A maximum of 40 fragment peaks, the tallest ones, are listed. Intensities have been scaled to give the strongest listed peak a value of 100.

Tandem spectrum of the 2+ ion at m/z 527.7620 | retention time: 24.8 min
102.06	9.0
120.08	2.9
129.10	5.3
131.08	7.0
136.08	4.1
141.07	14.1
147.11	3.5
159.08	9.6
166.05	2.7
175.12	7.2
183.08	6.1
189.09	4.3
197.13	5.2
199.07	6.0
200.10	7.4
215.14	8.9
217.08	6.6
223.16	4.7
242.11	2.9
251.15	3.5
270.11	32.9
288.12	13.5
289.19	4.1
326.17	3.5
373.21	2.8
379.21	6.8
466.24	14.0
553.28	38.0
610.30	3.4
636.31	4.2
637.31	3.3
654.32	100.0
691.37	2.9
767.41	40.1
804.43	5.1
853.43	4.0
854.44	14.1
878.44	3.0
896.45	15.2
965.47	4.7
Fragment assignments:
175.12,y1 +R
379.21,y3 +GF
466.24,y4 +S
553.28,y5 +S
654.32,y6 +T
767.41,y7 +I
896.45,y8 +E
159.08,b2 +AS
288.12,b3 +E
636.31,y6-H2O
878.44,y8-H2O
965.47,y9-H2O
141.07,b2-H2O
270.11,b3-H2O
131.08,a2
189.09,int(TS)
197.13,int(IT-H2O)
199.07,int(SE-H2O)
215.14,int(IT)
217.08,int(SE)
102.06,imm(E)
120.08,imm(F)
Sequence: ASEITSSGFR [99%]
Modified residues: none
Cleavages seen: 7 of 9
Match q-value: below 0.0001

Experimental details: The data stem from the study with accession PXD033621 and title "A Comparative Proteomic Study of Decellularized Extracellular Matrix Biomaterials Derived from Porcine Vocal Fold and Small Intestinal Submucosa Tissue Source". The biological material was derived from Sus scrofa. Recorded for this sample: material: vocal fold; treatment: decellularized. Proteins were subjected to digestion with trypsin. The experiment used Orbitrap Fusion as its mass spectrometer.